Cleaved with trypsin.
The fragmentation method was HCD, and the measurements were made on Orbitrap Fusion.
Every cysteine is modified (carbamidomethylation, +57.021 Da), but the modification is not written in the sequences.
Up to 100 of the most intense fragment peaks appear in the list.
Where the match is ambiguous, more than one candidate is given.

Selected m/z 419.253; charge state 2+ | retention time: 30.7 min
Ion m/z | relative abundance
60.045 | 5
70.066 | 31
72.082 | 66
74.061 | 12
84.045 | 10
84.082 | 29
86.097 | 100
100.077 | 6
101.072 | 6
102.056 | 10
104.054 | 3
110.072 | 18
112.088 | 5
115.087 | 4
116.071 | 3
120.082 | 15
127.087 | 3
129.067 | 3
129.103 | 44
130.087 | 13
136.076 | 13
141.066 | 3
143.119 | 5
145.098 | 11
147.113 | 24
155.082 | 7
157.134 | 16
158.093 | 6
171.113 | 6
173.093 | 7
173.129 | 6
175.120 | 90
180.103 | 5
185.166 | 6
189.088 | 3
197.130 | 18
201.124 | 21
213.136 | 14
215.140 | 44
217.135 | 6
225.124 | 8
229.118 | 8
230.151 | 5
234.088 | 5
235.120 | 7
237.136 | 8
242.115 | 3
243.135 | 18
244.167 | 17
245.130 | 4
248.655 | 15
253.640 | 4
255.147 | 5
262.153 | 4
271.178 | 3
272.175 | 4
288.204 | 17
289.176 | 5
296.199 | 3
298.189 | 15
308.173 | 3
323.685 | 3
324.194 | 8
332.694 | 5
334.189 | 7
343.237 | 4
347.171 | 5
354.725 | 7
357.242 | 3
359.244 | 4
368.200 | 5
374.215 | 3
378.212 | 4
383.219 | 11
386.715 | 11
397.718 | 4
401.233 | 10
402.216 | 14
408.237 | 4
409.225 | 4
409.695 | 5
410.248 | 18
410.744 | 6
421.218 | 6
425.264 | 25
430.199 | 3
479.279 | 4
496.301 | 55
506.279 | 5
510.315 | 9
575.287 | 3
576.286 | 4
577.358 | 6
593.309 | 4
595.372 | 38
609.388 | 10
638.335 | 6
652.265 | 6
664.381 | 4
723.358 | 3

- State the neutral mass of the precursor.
  In daltons, 836.491, from (m/z − 1.00728) × 2.

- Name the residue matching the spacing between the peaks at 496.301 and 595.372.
  Here the gap is 99.071, a match for valine (V) with its residue mass of 99.068.

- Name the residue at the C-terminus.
  R = arginine.

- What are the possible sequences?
  ELVAHLR, confident, 99%

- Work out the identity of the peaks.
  [(72.082, "immonium V"), (84.045, "immonium E-H2O"), (86.097, "immonium L/I"), (102.056, "a1"), (110.072, "immonium H"), (112.088, "immonium R-NH3"), (143.119, "int(VA-CO)"), (158.093, "y1-NH3"), (171.113, "int(VA)"), (175.120, "y1"), (215.140, "a2"), (225.124, "b2-H2O"), (243.135, "b2"), (248.655, "y4^2"), (271.178, "y2-NH3"), (288.204, "y2"), (298.189, "y5^2"), (308.173, "int(VAH)"), (324.194, "b3-H2O"), (408.237, "y3-NH3"), (410.248, "precursor-H2O^2"), (410.744, "precursor-NH3^2"), (425.264, "y3"), (479.279, "y4-NH3"), (496.301, "y4"), (595.372, "y5")]

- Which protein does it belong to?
  Gamma-tubulin complex component 2 (TUBGCP2, Q9BSJ2), residues 508 to 514.

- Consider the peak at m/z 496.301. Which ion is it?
  The ion at m/z 496.301 is y4, corresponding to the last 4 residues (AHLR), charge 1+.

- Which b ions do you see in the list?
  b2.